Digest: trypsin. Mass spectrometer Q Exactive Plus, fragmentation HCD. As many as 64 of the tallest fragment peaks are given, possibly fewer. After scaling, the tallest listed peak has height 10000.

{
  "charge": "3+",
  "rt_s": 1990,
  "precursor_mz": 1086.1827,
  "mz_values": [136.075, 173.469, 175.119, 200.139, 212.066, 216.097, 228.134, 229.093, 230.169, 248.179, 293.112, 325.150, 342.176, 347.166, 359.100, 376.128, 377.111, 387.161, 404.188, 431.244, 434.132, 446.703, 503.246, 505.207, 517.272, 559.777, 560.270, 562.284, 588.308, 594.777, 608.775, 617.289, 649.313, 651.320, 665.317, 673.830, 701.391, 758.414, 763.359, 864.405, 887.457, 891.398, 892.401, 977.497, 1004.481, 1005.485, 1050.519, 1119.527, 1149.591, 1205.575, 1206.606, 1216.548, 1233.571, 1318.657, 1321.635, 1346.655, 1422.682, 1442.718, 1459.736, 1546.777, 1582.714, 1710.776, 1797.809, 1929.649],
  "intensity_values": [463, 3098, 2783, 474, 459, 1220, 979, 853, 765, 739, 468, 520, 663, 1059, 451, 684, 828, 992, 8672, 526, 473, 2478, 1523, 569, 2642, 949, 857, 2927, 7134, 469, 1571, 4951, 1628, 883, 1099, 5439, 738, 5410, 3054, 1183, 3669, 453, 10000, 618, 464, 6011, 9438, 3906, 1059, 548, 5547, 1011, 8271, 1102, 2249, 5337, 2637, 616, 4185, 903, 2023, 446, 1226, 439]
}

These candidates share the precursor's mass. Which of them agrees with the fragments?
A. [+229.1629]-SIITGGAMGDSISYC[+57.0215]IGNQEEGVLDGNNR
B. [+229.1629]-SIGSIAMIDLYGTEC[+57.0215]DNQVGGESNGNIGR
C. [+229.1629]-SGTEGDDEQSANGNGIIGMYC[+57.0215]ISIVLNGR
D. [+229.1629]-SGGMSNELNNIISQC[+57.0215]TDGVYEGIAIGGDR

Answer D: [+229.1629]-SGGMSNELNNIISQC[+57.0215]TDGVYEGIAIGGDR.

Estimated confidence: 0.99
Assignments: y1 = 175.119 | y3 = 347.166 | y4 = 404.188 | y5 = 517.272 | y6 = 588.308 | y7 = 701.391 | y8 = 758.414 | y9 = 887.457 | y10 = 1050.519 | y11 = 1149.591 | y12 = 1206.606 | y13 = 1321.635 | y14 = 1422.682 | y15 = 1582.714 | y16 = 1710.776 | y17 = 1797.809 | b3 = 431.244 | b4 = 562.284 | b5 = 649.313 | b6 = 763.359 | b7 = 892.401 | b8 = 1005.485 | b9 = 1119.527 | b10 = 1233.571 | b11 = 1346.655 | b12 = 1459.736 | b13 = 1546.777 | y4-NH3 = 387.161 | b10-NH3 = 1216.548 | b12-NH3 = 1442.718 | a7 = 864.405 | a8 = 977.497 | a10 = 1205.575 | a11 = 1318.657 | int(LN-CO) = 200.139 | int(SQ) = 216.097 | int(LN) = 228.134 | int(NN) = 229.093 | int(YE) = 293.112 | int(LNN) = 342.176 | int(C[+57.0215]TD-H2O) = 359.100 | int(SQC[+57.0215]) = 376.128 | int(C[+57.0215]TD) = 377.111 | int(C[+57.0215]TDG) = 434.132 | Imm-Y = 136.075 | whole tag = 230.169